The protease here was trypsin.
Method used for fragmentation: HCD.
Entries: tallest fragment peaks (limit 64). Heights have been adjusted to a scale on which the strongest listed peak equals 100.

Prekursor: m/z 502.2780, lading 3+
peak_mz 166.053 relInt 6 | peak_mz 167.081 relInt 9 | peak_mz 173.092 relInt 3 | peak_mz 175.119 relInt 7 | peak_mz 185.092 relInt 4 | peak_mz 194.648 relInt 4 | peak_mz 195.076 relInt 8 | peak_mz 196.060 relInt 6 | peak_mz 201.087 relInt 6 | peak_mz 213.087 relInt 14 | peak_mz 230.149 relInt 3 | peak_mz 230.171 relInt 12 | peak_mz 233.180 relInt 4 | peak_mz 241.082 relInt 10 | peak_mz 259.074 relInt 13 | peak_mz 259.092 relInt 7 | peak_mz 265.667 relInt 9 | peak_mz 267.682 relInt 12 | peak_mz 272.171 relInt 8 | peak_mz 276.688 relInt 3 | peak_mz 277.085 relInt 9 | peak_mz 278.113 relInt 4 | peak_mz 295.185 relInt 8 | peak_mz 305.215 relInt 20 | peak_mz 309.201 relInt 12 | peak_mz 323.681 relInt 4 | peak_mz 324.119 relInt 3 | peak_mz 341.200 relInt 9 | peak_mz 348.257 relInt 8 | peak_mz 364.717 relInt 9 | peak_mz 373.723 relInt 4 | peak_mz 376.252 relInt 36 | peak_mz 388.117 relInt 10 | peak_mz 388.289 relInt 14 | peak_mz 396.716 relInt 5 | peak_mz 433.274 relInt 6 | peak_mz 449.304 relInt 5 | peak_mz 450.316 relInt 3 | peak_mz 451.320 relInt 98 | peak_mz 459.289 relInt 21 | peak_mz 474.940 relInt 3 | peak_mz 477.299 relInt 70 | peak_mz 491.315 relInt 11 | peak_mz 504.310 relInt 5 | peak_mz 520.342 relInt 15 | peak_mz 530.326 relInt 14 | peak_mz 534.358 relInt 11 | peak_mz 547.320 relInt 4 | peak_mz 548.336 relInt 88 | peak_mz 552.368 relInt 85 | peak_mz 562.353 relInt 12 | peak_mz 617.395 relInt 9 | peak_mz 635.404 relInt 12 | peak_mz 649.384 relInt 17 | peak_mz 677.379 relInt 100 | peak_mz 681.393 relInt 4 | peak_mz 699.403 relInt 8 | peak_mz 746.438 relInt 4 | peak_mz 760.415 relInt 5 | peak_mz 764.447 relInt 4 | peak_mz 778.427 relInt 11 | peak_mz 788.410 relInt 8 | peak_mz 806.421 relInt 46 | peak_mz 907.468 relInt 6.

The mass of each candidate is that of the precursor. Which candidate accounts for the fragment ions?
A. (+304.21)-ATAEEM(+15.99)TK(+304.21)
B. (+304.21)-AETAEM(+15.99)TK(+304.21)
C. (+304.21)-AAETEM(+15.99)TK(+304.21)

A
The number of matched b and y ions is 9 for A, 7 for B and 7 for C.

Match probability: 0.99
Fragment matches:
ion	m/z
y1	451.320
y2	552.368
y2²⁺	276.688
y3	699.403
b1	376.252
b2	477.299
b3	548.336
b4	677.379
b5	806.421
y2-H2O	534.358
y2-H2O²⁺	267.682
y3-CH4SO	635.404
y3-H2O	681.393
y3-H2O²⁺	341.200
y4-CH4SO	764.447
b2-H2O	459.289
b3-H2O	530.326
b5-H2O	788.410
a1	348.257
a2	449.304
a3	520.342
a4	649.384
a5	778.427
int. TA	173.092
int. AE	201.087
int. EE-H2O	241.082
int. EM(+15.99)-H2O	259.074
int. EE	259.092
int. EM(+15.99)	277.085
whole tag	305.215